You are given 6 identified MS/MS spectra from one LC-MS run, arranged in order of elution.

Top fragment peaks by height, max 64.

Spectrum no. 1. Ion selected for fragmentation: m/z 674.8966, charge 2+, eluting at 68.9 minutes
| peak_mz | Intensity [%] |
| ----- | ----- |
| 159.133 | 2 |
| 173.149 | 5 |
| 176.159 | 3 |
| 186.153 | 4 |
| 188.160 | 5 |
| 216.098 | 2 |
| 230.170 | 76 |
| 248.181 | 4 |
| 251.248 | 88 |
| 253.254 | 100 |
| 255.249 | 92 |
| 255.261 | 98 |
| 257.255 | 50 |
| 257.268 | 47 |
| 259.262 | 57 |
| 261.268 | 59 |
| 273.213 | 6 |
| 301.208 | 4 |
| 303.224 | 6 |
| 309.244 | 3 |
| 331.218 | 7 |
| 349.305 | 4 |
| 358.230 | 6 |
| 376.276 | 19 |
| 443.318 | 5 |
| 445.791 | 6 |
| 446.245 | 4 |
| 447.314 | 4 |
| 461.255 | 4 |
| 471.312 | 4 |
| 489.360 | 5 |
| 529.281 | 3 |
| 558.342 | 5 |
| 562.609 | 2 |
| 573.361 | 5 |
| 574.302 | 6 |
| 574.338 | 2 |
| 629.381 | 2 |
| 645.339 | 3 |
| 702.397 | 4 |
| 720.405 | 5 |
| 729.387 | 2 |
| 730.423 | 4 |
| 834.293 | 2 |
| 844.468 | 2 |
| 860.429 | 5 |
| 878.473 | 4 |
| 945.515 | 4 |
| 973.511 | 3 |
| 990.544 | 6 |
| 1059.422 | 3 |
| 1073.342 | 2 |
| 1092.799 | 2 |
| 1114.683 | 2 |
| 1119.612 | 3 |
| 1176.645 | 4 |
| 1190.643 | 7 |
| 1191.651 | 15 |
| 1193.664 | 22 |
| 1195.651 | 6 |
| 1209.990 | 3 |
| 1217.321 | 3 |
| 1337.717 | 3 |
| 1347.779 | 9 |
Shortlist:
#1 [TMT6plex]-AGLSATNEK[TMT6plex], 0.90
Precursor mass error: +1.7 ppm; Matched intensity: 16%; Source protein: Beta-lactamase-related domain-containing protein (MGAL_10B022381, A0A8B6CWU0); Position in protein: 141-149
Fragment ions:
m/z 230.170: whole tag
m/z 273.213: a1
m/z 301.208: b1
m/z 358.230: b2
m/z 376.276: y1
m/z 443.318: a3
m/z 471.312: b3
m/z 558.342: b4
m/z 629.381: b5
m/z 702.397: y4-H2O
m/z 720.405: y4
m/z 730.423: b6
m/z 844.468: b7
m/z 878.473: y6
m/z 945.515: a8
m/z 973.511: b8

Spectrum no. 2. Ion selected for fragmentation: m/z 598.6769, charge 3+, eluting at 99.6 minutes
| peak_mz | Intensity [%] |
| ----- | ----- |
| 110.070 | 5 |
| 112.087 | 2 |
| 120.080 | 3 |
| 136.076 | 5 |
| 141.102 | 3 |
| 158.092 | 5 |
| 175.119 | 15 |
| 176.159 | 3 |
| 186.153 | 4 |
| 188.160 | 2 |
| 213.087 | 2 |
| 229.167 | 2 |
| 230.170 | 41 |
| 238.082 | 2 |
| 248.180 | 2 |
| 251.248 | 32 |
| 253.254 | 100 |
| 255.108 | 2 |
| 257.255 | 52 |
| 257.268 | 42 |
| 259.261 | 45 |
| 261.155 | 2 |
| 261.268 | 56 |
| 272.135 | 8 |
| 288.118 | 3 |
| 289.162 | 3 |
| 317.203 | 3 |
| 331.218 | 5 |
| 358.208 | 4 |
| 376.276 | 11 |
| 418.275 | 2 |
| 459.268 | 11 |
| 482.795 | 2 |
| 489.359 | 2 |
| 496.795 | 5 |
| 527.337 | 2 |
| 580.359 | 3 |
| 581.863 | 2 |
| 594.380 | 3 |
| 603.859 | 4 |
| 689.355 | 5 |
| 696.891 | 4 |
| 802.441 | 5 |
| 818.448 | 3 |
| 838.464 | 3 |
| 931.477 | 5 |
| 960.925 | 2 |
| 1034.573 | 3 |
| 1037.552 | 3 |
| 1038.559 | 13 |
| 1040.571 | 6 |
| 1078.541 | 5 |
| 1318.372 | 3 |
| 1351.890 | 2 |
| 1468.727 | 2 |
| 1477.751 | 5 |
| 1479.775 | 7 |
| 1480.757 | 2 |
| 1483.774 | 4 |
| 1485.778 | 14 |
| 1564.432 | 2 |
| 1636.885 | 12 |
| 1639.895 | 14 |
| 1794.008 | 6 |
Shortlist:
#1 [TMT6plex]-EK[TMT6plex]FELTEGINR, 0.90
Precursor mass error: -0.0 ppm; Matched intensity: 21%
Fragment ions:
m/z 112.087: immonium R-NH3
m/z 120.080: immonium F
m/z 158.092: y1-NH3
m/z 175.119: y1
m/z 230.170: whole tag
m/z 272.135: y2-NH3
m/z 289.162: y2
m/z 331.218: a1
m/z 459.268: y4
m/z 496.795: b4++
m/z 603.859: b6++
m/z 689.355: y6
m/z 696.891: b8++
m/z 802.441: y7
m/z 931.477: y8
m/z 1078.541: y9
m/z 1794.008: prec

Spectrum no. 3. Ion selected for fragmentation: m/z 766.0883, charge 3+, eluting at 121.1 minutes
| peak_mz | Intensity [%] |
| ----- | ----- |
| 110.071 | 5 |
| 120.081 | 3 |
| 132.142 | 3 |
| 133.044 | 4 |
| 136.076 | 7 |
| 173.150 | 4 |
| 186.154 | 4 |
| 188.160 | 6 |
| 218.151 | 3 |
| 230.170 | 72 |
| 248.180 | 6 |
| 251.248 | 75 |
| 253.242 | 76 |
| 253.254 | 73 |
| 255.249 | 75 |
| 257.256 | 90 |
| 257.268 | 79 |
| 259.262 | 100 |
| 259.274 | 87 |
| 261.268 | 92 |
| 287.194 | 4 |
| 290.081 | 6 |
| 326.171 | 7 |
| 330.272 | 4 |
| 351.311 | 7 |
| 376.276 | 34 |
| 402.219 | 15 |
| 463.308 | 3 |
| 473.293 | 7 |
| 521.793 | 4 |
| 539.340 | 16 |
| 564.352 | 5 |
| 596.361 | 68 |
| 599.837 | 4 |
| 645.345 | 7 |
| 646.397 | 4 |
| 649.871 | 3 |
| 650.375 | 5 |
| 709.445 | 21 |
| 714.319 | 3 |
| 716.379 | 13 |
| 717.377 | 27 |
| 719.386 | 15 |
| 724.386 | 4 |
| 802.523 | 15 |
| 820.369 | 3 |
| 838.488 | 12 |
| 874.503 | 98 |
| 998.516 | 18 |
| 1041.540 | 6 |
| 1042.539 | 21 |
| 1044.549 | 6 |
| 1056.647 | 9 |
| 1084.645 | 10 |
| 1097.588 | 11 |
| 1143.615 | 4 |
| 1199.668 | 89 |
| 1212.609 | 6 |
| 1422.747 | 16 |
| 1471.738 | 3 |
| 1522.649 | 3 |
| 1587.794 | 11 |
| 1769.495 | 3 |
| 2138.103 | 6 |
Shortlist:
#1 [TMT6plex]-GDK[TMT6plex]DPLDVC[Carbamidomethyl]EIGYK[TMT6plex], 0.99
Precursor mass error: +1.8 ppm; Matched intensity: 35%
Fragment ions:
m/z 133.044: immonium C(cam)
m/z 136.076: immonium Y
m/z 230.170: whole tag
m/z 287.194: b1
m/z 326.171: int DPL
m/z 376.276: y1
m/z 402.219: b2
m/z 539.340: y2
m/z 596.361: y3
m/z 649.871: b8++
m/z 709.445: y4
m/z 838.488: y5
m/z 874.503: b4
m/z 998.516: y6
m/z 1056.647: a6
m/z 1084.645: b6
m/z 1097.588: y7
m/z 1199.668: b7
m/z 1212.609: y8
m/z 1422.747: y10

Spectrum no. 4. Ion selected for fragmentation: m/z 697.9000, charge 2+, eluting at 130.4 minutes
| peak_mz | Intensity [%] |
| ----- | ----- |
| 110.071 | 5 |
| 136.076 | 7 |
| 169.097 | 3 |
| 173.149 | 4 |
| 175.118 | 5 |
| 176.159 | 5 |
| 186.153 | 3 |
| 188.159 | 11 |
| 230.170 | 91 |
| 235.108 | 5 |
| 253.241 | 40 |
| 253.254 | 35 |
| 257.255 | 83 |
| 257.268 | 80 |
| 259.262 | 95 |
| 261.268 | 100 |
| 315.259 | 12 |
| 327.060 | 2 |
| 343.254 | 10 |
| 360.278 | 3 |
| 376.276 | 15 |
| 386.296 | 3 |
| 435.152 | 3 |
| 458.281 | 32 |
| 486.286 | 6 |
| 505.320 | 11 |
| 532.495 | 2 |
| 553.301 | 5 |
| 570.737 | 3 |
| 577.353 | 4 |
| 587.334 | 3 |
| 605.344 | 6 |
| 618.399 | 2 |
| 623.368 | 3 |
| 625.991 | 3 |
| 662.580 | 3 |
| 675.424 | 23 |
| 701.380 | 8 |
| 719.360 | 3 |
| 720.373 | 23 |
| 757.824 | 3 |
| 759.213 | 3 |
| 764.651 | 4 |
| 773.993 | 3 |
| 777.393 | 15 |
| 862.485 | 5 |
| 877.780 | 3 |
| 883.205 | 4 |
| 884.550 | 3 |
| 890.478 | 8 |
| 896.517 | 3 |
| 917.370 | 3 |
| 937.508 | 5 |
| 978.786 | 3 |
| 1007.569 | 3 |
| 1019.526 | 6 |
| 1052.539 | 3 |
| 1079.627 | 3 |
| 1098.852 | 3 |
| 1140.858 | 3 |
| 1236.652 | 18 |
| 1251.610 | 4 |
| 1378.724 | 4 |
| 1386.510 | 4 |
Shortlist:
#1 [TMT6plex]-LDFDGIEK[TMT6plex], 0.99
Precursor mass error: -0.3 ppm; Matched intensity: 32%
Fragment ions:
m/z 230.170: whole tag
m/z 315.259: a1
m/z 343.254: b1
m/z 376.276: y1
m/z 435.152: int DFDG
m/z 458.281: b2
m/z 505.320: y2
m/z 577.353: a3
m/z 587.334: b3-H2O
m/z 605.344: b3
m/z 618.399: y3
m/z 675.424: y4
m/z 720.373: b4
m/z 777.393: b5
m/z 862.485: a6
m/z 890.478: b6
m/z 937.508: y6
m/z 1019.526: b7
m/z 1052.539: y7

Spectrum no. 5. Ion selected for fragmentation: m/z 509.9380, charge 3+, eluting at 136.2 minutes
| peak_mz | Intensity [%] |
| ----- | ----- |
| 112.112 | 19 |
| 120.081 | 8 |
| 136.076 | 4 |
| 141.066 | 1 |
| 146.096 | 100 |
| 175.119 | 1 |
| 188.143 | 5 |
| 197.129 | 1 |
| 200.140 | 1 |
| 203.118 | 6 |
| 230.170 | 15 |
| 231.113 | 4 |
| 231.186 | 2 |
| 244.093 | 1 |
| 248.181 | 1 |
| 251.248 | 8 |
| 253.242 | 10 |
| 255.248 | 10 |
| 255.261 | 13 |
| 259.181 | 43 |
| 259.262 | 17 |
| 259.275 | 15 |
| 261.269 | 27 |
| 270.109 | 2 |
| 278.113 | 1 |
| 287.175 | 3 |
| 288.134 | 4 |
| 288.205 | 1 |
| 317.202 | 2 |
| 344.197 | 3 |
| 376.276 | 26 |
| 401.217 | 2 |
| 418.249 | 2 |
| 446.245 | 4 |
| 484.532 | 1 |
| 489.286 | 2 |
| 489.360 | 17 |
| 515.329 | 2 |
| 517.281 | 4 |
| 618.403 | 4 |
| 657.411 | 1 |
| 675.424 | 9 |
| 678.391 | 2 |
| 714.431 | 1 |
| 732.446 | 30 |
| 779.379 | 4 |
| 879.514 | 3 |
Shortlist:
#1 [TMT6plex]-SEAFDAYNILR, 0.90
Precursor mass error: -0.7 ppm; Matched intensity: 12%; Source protein: Nuclear pore complex protein Nup210 (MGAL_10B008439, A0A8B6F7I0); Position in protein: 112-122
Fragment ions:
m/z 120.081: immonium F
m/z 136.076: immonium Y
m/z 175.119: y1
m/z 230.170: whole tag
m/z 288.205: y2
m/z 317.202: b1
m/z 418.249: a2
m/z 446.245: b2
m/z 489.286: a3
m/z 515.329: y4
m/z 517.281: b3
m/z 678.391: y5
m/z 779.379: b5

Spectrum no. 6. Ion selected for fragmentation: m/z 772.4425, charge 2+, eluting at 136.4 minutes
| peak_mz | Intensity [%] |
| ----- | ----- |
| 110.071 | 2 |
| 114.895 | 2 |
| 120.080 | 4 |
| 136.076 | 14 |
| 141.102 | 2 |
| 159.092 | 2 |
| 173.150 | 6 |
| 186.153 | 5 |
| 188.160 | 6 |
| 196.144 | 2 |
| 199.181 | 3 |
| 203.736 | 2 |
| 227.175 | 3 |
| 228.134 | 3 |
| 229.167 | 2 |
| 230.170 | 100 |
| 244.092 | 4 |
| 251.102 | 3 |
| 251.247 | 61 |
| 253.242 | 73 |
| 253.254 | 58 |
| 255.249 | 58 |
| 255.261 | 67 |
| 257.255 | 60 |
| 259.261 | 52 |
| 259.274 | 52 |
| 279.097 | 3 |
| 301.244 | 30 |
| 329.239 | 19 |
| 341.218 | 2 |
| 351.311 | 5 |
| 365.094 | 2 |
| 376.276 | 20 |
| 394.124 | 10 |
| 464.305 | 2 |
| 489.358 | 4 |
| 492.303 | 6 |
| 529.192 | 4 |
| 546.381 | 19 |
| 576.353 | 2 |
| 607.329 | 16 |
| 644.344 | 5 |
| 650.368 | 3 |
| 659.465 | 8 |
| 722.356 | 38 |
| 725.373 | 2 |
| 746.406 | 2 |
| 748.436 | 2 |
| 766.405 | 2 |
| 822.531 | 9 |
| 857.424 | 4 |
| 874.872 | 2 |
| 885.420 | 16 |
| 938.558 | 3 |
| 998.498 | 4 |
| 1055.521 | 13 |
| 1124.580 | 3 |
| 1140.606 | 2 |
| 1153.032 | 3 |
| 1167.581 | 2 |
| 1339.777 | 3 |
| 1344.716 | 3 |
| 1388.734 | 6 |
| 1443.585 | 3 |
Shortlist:
#1 [TMT6plex]-VYDDYLGLK[TMT6plex], 0.99
Precursor mass error: +0.3 ppm; Matched intensity: 36%
Fragment ions:
m/z 136.076: immonium Y
m/z 230.170: whole tag
m/z 301.244: a1
m/z 329.239: b1
m/z 376.276: y1
m/z 394.124: int YDD
m/z 464.305: a2
m/z 489.358: y2
m/z 492.303: b2
m/z 546.381: y3
m/z 607.329: b3
m/z 659.465: y4
m/z 722.356: b4
m/z 822.531: y5
m/z 857.424: a5
m/z 885.420: b5
m/z 998.498: b6
m/z 1055.521: b7

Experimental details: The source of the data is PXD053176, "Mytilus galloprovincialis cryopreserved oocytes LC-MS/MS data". Biological source: Mytilus galloprovincialis. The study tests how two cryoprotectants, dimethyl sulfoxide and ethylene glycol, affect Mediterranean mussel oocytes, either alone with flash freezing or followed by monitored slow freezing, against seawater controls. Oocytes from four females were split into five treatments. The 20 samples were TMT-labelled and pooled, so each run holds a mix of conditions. Sample details: material: oocytes; multiplexed conditions: seawater control, DMSO 1.5 M, ethylene glycol 1.5 M, each cryoprotectant with flash freezing or monitored slow freezing; fraction: 4. Enzyme used for proteolysis: trypsin. The measurements were made on LTQ Orbitrap Elite.